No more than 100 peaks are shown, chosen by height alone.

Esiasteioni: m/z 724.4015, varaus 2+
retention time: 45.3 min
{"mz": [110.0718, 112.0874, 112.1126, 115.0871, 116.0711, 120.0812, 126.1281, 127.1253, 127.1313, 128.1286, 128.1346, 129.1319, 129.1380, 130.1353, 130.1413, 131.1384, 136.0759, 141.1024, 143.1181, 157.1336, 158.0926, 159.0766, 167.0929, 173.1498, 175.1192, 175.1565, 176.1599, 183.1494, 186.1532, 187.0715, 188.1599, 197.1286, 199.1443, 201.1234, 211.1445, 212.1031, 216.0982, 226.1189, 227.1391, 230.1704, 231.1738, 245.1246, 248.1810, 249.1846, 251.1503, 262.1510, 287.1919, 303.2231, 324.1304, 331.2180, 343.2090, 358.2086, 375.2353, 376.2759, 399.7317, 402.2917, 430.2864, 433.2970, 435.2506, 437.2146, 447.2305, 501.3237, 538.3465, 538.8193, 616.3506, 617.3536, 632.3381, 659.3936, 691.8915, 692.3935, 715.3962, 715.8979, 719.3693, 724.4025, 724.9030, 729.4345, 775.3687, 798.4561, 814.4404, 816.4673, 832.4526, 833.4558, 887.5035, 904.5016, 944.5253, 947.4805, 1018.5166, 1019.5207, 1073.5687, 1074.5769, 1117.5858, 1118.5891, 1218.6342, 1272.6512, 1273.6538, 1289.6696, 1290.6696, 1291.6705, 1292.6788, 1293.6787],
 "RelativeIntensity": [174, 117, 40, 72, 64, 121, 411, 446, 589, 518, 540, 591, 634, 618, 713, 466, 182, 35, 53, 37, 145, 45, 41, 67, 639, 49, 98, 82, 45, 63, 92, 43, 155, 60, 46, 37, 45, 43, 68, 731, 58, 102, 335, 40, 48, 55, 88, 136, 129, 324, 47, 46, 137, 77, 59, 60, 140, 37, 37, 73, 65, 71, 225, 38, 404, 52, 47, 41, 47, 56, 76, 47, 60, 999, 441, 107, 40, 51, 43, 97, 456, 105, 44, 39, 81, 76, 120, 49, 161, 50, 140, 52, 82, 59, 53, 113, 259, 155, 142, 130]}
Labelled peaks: [(175.1192, "y(1)"), (262.1510, "y(2)"), (375.2353, "y(3)"), (632.3381, "y(6)"), (719.3693, "y(7)"), (832.4526, "y(8)"), (947.4805, "y(9)"), (1018.5166, "y(10)"), (1117.5858, "y(11)"), (331.2180, "b(1)"), (430.2864, "b(2)"), (501.3237, "b(3)"), (616.3506, "b(4)"), (729.4345, "b(5)"), (816.4673, "b(6)"), (887.5035, "b(7)"), (944.5253, "b(8)"), (1073.5687, "b(9)"), (158.0926, "y(1)-NH3"), (245.1246, "y(2)-NH3"), (358.2086, "y(3)-NH3"), (814.4404, "y(8)-H2O"), (798.4561, "b(6)-H2O"), (303.2231, "a(1)"), (402.2917, "a(2)"), (715.3962, "parent-H2O++"), (724.4025, "parent++"), (159.0766, "int(SA)"), (187.0715, "int(AD)"), (201.1234, "int(LS)"), (216.0982, "int(SAG)"), (112.0874, "imm(R-NH3)"), (230.1704, "whole tag"), (126.1281, "tag reporter"), (127.1253, "tag reporter"), (127.1313, "tag reporter"), (128.1286, "tag reporter"), (128.1346, "tag reporter"), (129.1319, "tag reporter"), (129.1380, "tag reporter"), (130.1353, "tag reporter"), (130.1413, "tag reporter"), (131.1384, "tag reporter"), (231.1738, "whole tag isotope"), (617.3536, "b(4) isotope"), (715.8979, "parent-H2O++ isotope"), (724.9030, "parent++ isotope"), (833.4558, "y(8) isotope"), (1019.5207, "y(10) isotope"), (1074.5769, "b(9) isotope"), (1118.5891, "y(11) isotope")]
Potential peptides: {"(+229.16)-TVADLSAGEISR": 0.99}
Monoisotopic mass: 1446.7881 Da
Share of listed intensity explained: 75%
From protein: YbjN domain-containing protein (Synpcc7942_1412, Q31NC7)
Residues: 120-131
Species: Synechococcus elongatus
Observed mass: 1446.788 Da

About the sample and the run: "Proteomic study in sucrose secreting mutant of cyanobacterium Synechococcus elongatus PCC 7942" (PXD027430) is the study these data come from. Organism of origin: Synechococcus elongatus PCC 7942 = FACHB-805. Recorded for this sample: strain: PCC 7942. The proteins underwent trypsin digestion. Measured on Q Exactive HF.